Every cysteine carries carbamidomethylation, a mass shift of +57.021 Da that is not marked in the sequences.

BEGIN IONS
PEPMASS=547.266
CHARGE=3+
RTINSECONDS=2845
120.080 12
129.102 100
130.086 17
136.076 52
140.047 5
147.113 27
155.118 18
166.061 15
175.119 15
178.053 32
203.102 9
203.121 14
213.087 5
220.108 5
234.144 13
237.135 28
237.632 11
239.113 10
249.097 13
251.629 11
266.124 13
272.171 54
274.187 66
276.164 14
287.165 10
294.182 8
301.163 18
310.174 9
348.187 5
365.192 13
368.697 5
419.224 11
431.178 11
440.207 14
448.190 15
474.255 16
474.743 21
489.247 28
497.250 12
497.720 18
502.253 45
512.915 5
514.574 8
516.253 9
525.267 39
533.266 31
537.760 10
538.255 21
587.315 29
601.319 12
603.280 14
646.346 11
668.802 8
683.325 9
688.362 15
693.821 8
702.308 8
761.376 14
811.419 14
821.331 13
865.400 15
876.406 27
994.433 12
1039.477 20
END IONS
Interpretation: VHQHVYDDINANSK
Confidence: 0.99
Calculated monoisotopic mass: 1638.7750 Da; Intensity explained: 43%; Bond coverage: 12 of 13; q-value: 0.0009; Protein's organism: Nematostella vectensis; Observed mass: 1638.776 Da
Peaks accounted for:
147.113 → y1
234.144 → y2
348.187 → y3
419.224 → y4
533.266 → y5
646.346 → y6
761.376 → y7
876.406 → y8
237.135 → b2
365.192 → b3
502.253 → b4
251.629 → b4^2+
601.319 → b5
301.163 → b5^2+
440.207 → b7^2+
994.433 → b8
497.720 → b8^2+
129.102 → y1-H2O
130.086 → y1-NH3
693.821 → y12-NH3^2+
474.255 → a4
136.076 → imm. Y

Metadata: The biological material was derived from Nematostella vectensis. The proteins had been digested by trypsin. For these measurements the instrument was Q Exactive and fragmentation was done by HCD.